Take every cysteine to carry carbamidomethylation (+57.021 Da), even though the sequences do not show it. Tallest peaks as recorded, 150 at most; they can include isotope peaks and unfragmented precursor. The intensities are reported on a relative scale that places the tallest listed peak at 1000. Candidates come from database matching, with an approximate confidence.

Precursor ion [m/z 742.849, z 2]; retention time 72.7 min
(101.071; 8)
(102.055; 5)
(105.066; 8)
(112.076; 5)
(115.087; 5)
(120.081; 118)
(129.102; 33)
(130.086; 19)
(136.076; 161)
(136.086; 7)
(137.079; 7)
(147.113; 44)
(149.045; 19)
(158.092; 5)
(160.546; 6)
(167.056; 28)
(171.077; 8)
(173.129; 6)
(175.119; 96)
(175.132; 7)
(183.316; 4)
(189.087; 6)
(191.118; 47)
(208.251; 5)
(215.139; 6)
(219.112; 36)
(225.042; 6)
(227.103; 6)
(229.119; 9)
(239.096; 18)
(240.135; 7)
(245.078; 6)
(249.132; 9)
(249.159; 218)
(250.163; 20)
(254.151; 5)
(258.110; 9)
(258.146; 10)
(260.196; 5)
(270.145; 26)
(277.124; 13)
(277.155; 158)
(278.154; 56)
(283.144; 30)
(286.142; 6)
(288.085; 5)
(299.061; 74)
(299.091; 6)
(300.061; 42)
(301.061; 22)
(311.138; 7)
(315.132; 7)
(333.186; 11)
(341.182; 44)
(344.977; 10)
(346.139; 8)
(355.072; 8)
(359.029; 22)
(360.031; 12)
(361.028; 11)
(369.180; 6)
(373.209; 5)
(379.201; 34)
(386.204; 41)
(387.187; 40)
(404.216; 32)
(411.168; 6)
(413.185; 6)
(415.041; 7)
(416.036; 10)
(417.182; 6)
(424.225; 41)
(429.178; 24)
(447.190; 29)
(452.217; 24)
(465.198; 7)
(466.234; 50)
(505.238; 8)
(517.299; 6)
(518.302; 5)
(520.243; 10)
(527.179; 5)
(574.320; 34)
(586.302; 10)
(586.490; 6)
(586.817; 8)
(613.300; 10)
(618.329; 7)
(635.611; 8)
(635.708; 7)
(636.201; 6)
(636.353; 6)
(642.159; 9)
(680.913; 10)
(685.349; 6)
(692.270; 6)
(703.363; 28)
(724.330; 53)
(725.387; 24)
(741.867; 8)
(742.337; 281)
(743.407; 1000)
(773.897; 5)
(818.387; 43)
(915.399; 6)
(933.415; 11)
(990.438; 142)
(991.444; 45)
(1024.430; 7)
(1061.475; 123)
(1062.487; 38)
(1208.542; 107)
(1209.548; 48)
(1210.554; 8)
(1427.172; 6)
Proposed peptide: LYFAGDDEGIQEK (prob. 99%)
Calculated mass: 1483.6831 Da
Explained intensity: 42%
Cleavages seen: 10 of 12
Species: Homo sapiens
Observed mass: 1483.683 Da
Stretches of unproven order: L1-Y2, Q11-E12
What each peak is: a2 = 249.16 | immonium Y = 136.08 | b2 = 277.16 | y9 = 990.44 | y10 = 1061.48 | immonium F = 120.08 | y11 = 1208.54 | y11 M+1 = 1209.55 | int FA-CO = 191.12 | y9 M+1 = 991.44 | y1 = 147.11 | y7 = 818.39 | y3-H2O = 386.20 | b3 = 424.23 | y3-NH3 = 387.19 | y10 M+1 = 1062.49 | int FA = 219.11 | y5 = 574.32 | y1-H2O = 129.10 | y3 = 404.22 | int YF-CO = 283.14 | y6 = 703.36 | a2 M+1 = 250.16 | y1-NH3 = 130.09 | y8 = 933.42 | y2-H2O = 258.15 | int QE = 258.11 | y11 M+2 = 1210.55 | immonium Q = 101.07 | immonium Y M+1 = 137.08 | int YF = 311.14 | y4 = 517.30 | y6-H2O = 685.35 | y8-H2O = 915.40 | int DE = 245.08 | immonium E = 102.06 | int GDD = 288.09

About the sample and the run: Taxonomy: Homo sapiens. Conditions of this sample: material: ejaculated spermatozoa. The fragmentation method was HCD.